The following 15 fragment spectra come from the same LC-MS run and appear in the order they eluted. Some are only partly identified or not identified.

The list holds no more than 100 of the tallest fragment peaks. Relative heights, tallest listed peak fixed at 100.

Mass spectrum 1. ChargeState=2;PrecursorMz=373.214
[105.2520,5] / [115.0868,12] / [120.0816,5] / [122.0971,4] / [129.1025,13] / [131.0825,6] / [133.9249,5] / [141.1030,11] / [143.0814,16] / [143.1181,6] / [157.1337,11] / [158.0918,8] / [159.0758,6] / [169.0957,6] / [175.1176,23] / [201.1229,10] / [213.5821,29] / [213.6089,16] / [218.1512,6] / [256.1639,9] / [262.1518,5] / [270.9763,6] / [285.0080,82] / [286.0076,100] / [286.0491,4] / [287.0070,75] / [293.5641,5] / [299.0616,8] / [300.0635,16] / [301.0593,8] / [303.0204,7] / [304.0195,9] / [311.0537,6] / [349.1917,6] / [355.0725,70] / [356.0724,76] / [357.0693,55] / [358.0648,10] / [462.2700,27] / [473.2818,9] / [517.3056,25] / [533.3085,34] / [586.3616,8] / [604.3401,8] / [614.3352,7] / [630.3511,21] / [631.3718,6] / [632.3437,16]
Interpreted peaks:
mz,ion
533.3085,y5
462.2700,y4
175.1176,y1
256.1639,a3
158.0918,y1-NH3
604.3401,y6
262.1518,y2
Best match: (+42.01)-VAAISSR (90%)
Modifications: acetylation on the N-terminus | Share of listed intensity explained: 13%

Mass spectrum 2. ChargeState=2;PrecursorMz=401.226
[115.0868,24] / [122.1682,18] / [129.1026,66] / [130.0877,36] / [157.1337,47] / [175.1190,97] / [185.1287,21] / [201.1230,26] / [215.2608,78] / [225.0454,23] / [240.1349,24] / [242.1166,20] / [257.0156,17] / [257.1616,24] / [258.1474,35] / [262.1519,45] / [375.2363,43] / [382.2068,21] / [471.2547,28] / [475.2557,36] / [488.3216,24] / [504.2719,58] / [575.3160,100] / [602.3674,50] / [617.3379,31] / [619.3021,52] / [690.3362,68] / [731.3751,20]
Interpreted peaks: none
Best match: unassigned

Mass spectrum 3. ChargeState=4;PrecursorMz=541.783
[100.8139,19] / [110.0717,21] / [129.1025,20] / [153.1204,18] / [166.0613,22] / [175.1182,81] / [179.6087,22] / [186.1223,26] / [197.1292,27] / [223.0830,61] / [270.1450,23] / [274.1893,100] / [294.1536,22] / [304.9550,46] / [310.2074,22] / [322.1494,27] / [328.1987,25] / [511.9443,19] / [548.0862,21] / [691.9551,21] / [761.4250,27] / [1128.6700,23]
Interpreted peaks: none
Best match: no confident match

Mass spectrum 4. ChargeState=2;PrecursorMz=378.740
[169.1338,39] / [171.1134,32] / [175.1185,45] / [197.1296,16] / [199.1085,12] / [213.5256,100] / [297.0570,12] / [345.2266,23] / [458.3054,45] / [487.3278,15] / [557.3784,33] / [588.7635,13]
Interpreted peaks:
mz,ion
175.1185,y1
458.3054,y4
557.3784,y5
345.2266,y3
Best match: QAVIGLR (90%)
Modifications: none | Share of listed intensity explained: 38% | Source protein: Phenolphthiocerol/phthiocerol polyketide synthase subunit C (ppsC, P96202)

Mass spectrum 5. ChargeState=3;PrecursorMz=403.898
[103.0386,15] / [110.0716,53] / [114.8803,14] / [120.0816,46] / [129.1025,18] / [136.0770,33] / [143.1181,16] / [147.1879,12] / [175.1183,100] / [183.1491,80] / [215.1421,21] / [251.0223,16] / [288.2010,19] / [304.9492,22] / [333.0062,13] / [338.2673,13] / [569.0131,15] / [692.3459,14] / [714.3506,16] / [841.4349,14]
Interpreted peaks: none
Best match: no peptide assigned

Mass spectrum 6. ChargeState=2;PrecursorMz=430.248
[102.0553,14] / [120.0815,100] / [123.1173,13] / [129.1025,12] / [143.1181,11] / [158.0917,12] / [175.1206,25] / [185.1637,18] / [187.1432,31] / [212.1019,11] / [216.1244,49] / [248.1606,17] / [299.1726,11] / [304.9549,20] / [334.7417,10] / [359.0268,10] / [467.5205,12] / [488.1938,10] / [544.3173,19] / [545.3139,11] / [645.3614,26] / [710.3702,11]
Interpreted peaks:
mz,ion
187.1432,a2
645.3614,y5
175.1206,y1
102.0553,imm. E
158.0917,y1-NH3
Best match: TLDILER (45%)

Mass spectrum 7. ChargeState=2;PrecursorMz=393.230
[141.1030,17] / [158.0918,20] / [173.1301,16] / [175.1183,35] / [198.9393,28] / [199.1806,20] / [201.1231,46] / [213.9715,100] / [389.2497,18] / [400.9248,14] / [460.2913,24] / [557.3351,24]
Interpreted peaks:
mz,ion
201.1231,a2
175.1183,y1
460.2913,y4
557.3351,y5
158.0918,y1-NH3
389.2497,y3
Best match: DLPALTR (90%)
Modifications: none | Share of listed intensity explained: 46% | Source protein: Bifunctional protein FolD (folD, P9WG81)

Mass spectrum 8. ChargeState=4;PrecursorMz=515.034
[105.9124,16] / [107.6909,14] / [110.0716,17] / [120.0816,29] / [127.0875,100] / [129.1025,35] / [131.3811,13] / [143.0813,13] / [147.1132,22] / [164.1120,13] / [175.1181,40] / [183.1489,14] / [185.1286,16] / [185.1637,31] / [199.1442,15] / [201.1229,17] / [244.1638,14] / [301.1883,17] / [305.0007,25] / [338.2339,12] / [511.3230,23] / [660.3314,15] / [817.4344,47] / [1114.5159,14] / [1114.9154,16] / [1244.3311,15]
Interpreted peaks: none
Best match: unassigned

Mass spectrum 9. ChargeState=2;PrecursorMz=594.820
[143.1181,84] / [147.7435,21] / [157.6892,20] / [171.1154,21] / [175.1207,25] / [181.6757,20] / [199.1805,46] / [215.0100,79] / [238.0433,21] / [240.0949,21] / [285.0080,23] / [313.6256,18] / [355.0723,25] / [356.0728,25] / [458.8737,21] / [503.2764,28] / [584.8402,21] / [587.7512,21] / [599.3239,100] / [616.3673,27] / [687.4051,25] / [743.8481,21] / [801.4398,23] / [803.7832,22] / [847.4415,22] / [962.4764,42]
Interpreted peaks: none
Best match: no reliable match

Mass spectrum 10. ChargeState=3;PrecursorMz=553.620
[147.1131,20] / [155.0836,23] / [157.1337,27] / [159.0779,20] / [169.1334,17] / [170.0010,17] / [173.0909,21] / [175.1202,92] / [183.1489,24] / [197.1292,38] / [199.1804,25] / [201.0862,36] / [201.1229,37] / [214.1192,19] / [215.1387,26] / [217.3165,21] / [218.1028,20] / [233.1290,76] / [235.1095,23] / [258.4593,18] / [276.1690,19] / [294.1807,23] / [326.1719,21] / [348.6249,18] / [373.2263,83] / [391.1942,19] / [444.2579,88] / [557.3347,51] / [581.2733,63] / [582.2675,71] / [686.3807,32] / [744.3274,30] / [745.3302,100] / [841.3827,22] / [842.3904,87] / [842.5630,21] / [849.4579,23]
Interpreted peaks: none
Best match: no peptide assigned

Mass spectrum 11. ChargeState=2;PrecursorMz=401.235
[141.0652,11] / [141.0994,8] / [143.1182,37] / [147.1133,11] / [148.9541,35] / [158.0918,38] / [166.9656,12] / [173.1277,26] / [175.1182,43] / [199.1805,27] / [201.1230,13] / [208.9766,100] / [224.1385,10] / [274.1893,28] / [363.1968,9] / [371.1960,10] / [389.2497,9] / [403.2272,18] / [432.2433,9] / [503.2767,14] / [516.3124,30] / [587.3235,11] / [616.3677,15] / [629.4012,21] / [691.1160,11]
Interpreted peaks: none
Best match: unidentified

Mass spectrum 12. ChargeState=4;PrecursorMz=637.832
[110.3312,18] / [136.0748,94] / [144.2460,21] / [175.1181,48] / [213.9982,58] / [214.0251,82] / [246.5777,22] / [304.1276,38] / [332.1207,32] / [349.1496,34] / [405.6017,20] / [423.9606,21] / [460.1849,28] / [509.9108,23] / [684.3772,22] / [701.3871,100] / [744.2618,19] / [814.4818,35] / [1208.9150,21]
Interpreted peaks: none
Best match: not identified

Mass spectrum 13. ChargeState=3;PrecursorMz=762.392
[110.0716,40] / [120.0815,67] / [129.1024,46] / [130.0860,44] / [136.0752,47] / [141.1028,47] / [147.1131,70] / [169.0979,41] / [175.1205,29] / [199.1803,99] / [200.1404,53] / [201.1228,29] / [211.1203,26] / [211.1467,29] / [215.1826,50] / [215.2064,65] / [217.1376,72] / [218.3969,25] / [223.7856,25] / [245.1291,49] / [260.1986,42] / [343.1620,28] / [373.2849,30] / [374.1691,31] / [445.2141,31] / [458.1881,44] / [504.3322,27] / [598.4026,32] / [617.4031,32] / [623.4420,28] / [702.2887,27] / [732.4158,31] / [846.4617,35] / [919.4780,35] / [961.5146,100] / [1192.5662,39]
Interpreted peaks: none
Best match: unidentified

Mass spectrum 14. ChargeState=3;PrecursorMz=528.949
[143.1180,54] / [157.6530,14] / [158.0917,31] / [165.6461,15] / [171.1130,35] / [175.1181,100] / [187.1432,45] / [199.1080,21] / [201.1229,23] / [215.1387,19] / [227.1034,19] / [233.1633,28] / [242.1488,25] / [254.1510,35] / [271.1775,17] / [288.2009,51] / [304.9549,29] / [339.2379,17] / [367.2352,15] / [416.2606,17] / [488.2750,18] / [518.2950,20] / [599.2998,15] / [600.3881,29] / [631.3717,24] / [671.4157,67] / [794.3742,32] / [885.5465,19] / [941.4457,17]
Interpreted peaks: none
Best match: no peptide assigned

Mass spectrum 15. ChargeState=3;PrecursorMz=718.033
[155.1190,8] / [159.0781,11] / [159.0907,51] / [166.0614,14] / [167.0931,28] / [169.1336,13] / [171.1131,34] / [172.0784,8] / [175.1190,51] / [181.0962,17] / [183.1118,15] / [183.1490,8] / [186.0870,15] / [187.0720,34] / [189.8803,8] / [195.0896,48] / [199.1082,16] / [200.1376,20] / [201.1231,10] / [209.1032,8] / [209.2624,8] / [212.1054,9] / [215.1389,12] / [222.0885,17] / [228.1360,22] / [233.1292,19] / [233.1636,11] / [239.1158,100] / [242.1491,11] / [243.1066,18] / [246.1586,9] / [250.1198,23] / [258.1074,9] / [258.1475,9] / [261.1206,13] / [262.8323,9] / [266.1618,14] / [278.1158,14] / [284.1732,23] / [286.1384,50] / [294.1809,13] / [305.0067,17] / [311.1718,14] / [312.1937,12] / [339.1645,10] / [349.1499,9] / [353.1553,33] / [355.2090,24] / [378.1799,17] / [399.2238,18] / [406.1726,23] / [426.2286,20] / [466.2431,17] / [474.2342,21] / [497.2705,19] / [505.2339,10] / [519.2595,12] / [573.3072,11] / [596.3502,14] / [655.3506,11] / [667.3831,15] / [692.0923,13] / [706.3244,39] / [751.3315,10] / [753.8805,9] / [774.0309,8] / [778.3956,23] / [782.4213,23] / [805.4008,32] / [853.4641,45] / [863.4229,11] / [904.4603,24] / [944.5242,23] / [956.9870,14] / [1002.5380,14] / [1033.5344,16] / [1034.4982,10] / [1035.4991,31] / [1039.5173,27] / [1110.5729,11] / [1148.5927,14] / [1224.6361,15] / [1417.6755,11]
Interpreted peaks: none
Best match: not identified

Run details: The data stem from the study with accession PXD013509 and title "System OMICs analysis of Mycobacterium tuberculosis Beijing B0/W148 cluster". Material from Mycobacterium tuberculosis was analysed. Proteogenomic and multi-omics characterisation of Mycobacterium tuberculosis strain RUS_B0, a representative of the Beijing B0/W148 cluster, compared with reference strain H37Rv. Label-free proteomics of cultured cells was combined with genome and RNA-seq data to find expression differences, correct gene start sites and identify new genes; the H37Rv proteome came from a separate dataset. The sample: material: cells; medium: Middlebrook 7H9 with OADC; extract: whole-cell lysate, in-gel trypsin digest. For digestion, trypsin was used. Acquisition was done on Q Exactive.